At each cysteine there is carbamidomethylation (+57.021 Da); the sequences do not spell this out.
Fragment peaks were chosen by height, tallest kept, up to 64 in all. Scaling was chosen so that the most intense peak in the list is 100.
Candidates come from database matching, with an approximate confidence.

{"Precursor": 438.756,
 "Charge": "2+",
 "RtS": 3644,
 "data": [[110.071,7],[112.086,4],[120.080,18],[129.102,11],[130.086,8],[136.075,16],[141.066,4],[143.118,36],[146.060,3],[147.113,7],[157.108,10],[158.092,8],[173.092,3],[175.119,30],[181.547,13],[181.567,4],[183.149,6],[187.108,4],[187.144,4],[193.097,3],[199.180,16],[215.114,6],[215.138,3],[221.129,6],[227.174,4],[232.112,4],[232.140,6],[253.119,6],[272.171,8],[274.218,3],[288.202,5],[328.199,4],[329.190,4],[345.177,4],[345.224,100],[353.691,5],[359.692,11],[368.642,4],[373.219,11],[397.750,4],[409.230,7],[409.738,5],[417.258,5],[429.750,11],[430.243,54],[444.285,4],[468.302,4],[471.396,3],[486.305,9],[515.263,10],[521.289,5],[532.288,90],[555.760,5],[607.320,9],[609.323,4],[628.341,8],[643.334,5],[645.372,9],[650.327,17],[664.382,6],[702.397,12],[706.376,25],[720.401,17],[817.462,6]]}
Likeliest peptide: RIFDLGR
Match confidence: very high, 99%
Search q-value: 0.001 | Stretches of unproven order: none
Peak labels:
- y1, 175.119
- y2, 232.140
- y3, 345.224
- y5, 607.320
- y6, 720.401
- b3, 417.258
- b4, 532.288
- b5, 645.372
- b6, 702.397
- y1-H2O, 157.108
- y1-NH3, 158.092
- y2-NH3, 215.114
- y3-NH3, 328.199
- b4-NH3, 515.263
- b5-NH3, 628.341
- prec-H2O++, 429.750
- prec-NH3++, 430.243
- R-NH3 immonium, 112.086
- F immonium, 120.080

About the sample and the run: The sample originates from Mus musculus. Recorded for this sample: strain: immortalized bone-marrow-derived macrophages (iBMDM); material: cells; genotype: wild type; treatment: Pam3CSK4 priming then transfected Kdo2-lipid A (double stimulation); time: 6 h priming then 24 h transfection. Cleavage enzyme: trypsin. Instrument: LTQ Orbitrap Elite; fragmentation: HCD.